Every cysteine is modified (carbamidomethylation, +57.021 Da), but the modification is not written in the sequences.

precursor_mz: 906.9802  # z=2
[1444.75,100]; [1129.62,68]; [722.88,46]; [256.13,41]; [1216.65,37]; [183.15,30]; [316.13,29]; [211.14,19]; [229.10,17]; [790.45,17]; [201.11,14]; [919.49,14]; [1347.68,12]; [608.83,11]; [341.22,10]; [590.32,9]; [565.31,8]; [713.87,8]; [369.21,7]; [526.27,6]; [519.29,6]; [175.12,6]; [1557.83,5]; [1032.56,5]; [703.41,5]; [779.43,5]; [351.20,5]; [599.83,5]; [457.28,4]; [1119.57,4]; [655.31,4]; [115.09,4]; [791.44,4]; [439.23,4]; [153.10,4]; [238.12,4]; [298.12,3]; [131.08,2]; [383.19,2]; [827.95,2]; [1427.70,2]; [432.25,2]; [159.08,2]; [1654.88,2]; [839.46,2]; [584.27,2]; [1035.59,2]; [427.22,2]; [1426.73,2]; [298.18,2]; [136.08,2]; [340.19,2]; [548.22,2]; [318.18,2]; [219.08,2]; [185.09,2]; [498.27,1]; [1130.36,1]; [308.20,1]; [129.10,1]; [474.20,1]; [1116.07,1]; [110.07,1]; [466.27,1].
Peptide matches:
* SAPLPMSPLESLASSAVR (0.70)
* SAPIPMSPLESLASSAVR (0.30)
Peak labels, assuming the first: {"y1": 175.12, "y4": 432.25, "y5": 519.29, "y6": 590.32, "y7": 703.41, "y8": 790.45, "y9": 919.49, "y10": 1032.56, "y11": 1129.62, "y11²⁺": 565.31, "y12": 1216.65, "y12²⁺": 608.83, "y13": 1347.68, "y14": 1444.75, "y14²⁺": 722.88, "y15": 1557.83, "y16": 1654.88, "y16²⁺": 827.95, "b2": 159.08, "b3": 256.13, "b4": 369.21, "b5": 466.27, "y12-H2O²⁺": 599.83, "y14-H2O": 1426.73, "y14-NH3": 1427.70, "y14-H2O²⁺": 713.87, "b3-H2O": 238.12, "b4-H2O": 351.20, "a2": 131.08, "a4": 341.22, "int PL-CO": 183.15, "int SP": 185.09, "int PM-CO": 201.11, "int PL": 211.14, "int MS": 219.08, "int PM": 229.10, "int PMS-H2O": 298.12, "int SPL": 298.18, "int PMS": 316.13, "int PLE": 340.19, "int SPLE": 427.22, "int PLPMS": 526.27, "int PMSPLE": 655.31}

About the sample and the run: Cleaved with trypsin. The data come from Q Exactive.